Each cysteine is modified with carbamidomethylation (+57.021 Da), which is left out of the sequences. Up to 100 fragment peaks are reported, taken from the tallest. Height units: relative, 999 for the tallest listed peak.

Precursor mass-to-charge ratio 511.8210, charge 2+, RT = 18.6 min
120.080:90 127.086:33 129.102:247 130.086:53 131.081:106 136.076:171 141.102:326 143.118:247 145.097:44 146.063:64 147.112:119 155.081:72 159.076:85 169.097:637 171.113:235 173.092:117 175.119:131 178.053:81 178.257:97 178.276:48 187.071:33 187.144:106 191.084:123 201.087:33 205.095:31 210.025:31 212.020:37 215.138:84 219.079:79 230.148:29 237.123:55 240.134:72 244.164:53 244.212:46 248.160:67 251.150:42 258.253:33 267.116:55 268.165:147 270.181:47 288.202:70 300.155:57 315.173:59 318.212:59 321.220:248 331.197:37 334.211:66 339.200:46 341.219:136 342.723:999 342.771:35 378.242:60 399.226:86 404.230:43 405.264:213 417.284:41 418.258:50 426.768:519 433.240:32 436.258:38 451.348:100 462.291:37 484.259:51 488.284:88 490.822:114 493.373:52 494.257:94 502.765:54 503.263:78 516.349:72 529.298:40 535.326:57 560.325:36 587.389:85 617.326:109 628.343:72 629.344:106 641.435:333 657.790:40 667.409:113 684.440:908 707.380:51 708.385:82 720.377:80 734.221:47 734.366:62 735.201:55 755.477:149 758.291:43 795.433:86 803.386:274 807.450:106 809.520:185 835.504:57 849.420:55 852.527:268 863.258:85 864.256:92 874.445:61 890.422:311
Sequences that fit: {"VAPAPAVVK[Carbamyl]K": "fairly high, 90%"}
Error: -0.9 ppm
Share of listed intensity explained: 40%
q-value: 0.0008
Protein match: Large ribosomal subunit protein eL8 (Rpl7a, P12970)
Neutral mass: 1021.627 Da
Stretches of unproven order: none
What each peak is: 147.11 -> y(1); 318.21 -> y(2); 417.28 -> y(3); 516.35 -> y(4); 587.39 -> y(5); 684.44 -> y(6); 342.72 -> y(6)++; 755.48 -> y(7); 378.24 -> y(7)++; 852.53 -> y(8); 426.77 -> y(8)++; 462.29 -> y(9)++; 171.11 -> b(2); 268.17 -> b(3); 339.20 -> b(4); 436.26 -> b(5); 129.10 -> y(1)-H2O; 130.09 -> y(1)-NH3; 667.41 -> y(6)-NH3; 334.21 -> y(6)-NH3++; 835.50 -> y(8)-NH3; 418.26 -> y(8)-NH3++; 143.12 -> a(2); 240.13 -> internal-APA; 270.18 -> internal-AVV; 535.33 -> internal-PAPAVV

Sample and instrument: The material is from Mus musculus. Recorded for this sample: material: liver; time: adult; extract: 80S ribosome (monosome) proteins. Proteins were subjected to digestion with trypsin. The measurements used Orbitrap Fusion Lumos as the mass spectrometer and HCD for fragmentation.